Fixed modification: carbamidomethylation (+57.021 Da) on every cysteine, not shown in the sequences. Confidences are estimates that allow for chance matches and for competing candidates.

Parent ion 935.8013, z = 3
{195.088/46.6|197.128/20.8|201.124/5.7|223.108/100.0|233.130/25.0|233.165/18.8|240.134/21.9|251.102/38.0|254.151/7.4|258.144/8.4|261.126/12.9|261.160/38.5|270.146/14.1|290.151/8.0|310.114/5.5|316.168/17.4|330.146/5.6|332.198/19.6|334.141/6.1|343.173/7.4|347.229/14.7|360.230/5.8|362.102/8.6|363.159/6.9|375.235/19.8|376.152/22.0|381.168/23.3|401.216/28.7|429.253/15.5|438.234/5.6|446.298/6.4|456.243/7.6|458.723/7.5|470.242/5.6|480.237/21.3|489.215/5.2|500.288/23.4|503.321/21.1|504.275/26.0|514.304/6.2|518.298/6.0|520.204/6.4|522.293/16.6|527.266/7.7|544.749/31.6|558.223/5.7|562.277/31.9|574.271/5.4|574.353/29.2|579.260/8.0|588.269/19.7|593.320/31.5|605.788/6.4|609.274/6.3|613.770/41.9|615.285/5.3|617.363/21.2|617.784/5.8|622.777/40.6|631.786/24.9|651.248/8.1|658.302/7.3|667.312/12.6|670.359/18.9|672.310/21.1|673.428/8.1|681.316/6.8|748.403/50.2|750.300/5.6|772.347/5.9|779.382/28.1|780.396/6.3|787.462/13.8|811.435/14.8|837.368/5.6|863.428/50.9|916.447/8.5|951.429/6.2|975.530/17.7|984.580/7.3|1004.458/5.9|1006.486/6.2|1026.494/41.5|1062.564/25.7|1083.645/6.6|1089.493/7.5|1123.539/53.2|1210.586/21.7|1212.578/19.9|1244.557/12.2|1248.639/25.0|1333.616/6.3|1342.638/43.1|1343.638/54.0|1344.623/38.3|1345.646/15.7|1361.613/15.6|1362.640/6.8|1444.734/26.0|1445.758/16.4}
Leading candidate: HGWVLGEHGDSSVPVWSGMNVAGVSLK
Certainty: high, 99%
Modified residues: none | Elemental formula: C125H189N35O37S | Theoretical neutral mass: 2804.3704 Da | Error: +4.1 ppm | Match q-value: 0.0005 | Organism: Homo sapiens | Cleavage: one end was not made by the enzyme
Matched peaks:
195.088,b2
310.114,internal HGD
347.229,y3
363.159,b3-H2O
381.168,b3
446.298,y4
458.723,b8++
470.242,internal PVWS
480.237,b4
503.321,y5
544.749,b10++
574.353,y6
579.260,b11-H2O++
588.269,b11++
593.320,b5
622.777,b12-H2O++
631.786,b12++
658.302,internal PVWSGM
672.310,b13-H2O++
673.428,y7
681.316,b13++
779.382,b7
787.462,y8
916.447,b8
975.530,y10
1062.564,y11
1244.557,b12-H2O
1248.639,y12
1343.638,b13-H2O
1361.613,b13

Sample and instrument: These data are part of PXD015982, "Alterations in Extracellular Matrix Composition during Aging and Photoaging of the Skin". The sample was obtained from Homo sapiens. Sample details: material: skin, hip; extract: cellular fraction (NaCl/CHAPS). Protease used: trypsin. Instrument used: LTQ Orbitrap Velos.